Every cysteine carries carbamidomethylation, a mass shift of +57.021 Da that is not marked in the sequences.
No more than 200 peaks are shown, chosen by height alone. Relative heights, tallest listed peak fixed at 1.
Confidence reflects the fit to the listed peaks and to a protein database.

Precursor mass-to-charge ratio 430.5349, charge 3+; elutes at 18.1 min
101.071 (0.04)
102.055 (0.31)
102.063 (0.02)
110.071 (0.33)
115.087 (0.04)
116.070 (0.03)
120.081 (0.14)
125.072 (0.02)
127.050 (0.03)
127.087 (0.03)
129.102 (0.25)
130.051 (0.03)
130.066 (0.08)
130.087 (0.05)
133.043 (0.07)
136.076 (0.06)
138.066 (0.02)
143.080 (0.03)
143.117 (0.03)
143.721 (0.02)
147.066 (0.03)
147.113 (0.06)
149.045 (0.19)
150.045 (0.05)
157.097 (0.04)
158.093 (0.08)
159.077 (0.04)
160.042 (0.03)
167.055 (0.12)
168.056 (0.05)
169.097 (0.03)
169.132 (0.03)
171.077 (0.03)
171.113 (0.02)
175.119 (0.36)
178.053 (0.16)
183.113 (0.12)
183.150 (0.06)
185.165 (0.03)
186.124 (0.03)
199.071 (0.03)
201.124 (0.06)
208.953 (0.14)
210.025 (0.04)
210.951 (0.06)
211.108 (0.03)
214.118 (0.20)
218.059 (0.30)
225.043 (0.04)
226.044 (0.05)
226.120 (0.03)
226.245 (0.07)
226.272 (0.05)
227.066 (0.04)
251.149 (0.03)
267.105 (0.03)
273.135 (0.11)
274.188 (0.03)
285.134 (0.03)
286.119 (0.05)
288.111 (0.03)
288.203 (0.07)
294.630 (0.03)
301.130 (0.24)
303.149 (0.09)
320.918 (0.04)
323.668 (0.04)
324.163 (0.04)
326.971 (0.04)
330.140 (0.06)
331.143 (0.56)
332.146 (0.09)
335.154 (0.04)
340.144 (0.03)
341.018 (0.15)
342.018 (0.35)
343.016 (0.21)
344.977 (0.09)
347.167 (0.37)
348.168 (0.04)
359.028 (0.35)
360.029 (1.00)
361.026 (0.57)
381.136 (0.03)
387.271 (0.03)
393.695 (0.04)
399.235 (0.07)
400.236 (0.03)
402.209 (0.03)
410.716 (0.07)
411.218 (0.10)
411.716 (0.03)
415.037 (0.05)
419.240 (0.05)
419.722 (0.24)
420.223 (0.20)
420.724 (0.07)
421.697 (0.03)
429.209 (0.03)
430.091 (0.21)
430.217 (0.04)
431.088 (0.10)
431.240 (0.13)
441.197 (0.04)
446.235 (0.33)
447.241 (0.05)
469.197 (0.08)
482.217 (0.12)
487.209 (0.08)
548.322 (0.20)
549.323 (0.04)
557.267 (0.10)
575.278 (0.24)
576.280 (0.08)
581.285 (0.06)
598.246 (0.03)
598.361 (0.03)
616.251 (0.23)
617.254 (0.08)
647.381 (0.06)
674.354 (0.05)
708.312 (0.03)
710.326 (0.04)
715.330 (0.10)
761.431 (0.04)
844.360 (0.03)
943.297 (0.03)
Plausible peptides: {"HYWEVEVGDR": "99%"}
PTMs: none
Molecular formula: C58H80N16O18
Precursor error: -0.6 ppm
Matched intensity: 26%
Cleavages seen: 7 of 9
Order not fixed by the main ion series: H1-Y2, G8-D9
Annotation: 175.119: y1+ +R | 347.167: y3+ +GD | 446.235: y4+ +V | 575.278: y5+ +E | 301.130: b2+ +HY | 487.209: b3+ +W | 616.251: b4+ +E | 844.360: b6+ +VE | 158.093: y1-NH3+ | 330.140: y3-NH3+ | 557.267: y5-H2O+ | 469.197: b3-H2O+ | 598.246: b4-H2O+ | 273.135: a2+ | 102.055: imm E | 110.071: imm H | 136.076: imm Y | 348.168: y3+ M+1 | 447.241: y4+ M+1 | 576.280: y5+ M+1 | 617.254: b4+ M+1
Probably co-isolated: HPALCEVFCR/3 at m/z 430.20, with 419.240: b4+ | 482.217: y3+ | 581.285: y4+ | 708.312: b6+ | 710.326: y5+

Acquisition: The biological source of the sample is Homo sapiens. Proteins were subjected to digestion with trypsin. Mass spectrometer used: Orbitrap Exploris 480.